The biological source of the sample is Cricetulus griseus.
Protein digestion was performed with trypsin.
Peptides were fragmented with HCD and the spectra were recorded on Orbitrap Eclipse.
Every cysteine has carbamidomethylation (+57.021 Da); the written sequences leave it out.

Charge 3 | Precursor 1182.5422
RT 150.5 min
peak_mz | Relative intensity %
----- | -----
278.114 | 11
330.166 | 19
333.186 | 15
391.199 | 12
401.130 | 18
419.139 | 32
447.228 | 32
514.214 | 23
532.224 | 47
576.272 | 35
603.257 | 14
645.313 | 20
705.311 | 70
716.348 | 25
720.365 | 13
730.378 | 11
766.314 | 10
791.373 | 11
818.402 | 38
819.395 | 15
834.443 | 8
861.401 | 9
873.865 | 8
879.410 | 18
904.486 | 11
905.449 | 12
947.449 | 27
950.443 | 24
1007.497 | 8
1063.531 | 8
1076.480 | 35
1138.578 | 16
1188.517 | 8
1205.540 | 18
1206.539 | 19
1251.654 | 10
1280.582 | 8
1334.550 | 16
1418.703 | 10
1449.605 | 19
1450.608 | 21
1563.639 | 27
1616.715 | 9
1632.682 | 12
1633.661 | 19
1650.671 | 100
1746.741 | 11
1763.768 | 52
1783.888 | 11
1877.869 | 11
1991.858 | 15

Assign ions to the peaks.
  333.186 y3 +SAR
  447.228 y4 +N
  576.272 y5 +E
  705.311 y6 +E
  818.402 y7 +I
  947.449 y8 +E
  1076.480 y9 +E
  1205.540 y10 +E
  603.257 y10^2+
  1334.550 y11 +E
  1449.605 y12 +D
  1563.639 y13 +N
  1650.671 y14 +S
  1763.768 y15 +I
  419.139 b4
  532.224 b5 +I
  645.313 b6 +I
  716.348 b7 +A
  879.410 b8 +Y
  950.443 b9 +A
  1063.531 b10 +L
  1188.517 y10-NH3
  1632.682 y14-H2O
  1633.661 y14-NH3
  1746.741 y15-NH3
  873.865 y15-NH3^2+
  401.130 b4-H2O
  514.214 b5-H2O
  861.401 b8-H2O
  278.114 internal-YN
  330.166 internal-SEI
  391.199 internal-LYN
  1206.539 y10 isotope
  1450.608 y12 isotope

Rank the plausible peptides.
SDSEIIAYALDTLYNIISNDEEEEIEENSAR (prob. 0.99)

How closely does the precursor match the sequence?
From the calculated m/z, 1182.5478, an error of -4.8 ppm follows.